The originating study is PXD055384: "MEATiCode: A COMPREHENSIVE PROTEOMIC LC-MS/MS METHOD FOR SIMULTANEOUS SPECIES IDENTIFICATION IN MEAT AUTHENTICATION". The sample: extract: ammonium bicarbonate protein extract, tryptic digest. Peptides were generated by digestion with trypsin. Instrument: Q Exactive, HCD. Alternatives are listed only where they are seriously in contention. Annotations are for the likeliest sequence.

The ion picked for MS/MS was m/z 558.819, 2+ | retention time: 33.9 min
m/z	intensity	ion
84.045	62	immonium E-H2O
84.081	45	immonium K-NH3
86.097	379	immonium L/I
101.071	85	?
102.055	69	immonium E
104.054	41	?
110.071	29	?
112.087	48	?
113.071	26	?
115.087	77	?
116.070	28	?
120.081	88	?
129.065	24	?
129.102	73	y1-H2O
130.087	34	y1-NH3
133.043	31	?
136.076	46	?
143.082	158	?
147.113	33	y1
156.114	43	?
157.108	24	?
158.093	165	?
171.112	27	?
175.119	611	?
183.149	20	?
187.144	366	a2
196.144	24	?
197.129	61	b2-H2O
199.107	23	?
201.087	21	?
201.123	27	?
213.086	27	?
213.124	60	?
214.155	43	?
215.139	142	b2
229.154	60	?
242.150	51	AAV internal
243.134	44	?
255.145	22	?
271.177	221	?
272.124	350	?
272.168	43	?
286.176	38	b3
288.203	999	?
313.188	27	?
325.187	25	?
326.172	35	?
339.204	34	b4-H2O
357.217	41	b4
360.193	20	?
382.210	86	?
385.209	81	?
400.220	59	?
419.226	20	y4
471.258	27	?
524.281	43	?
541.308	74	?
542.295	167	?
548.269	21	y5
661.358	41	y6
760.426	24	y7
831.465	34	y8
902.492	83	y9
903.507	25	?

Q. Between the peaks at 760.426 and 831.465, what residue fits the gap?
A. Observed 71.039, residue mass 71.037, matched to alanine (A).

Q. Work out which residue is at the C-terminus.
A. K = lysine.

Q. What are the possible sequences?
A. TIAAVLENASK - 99%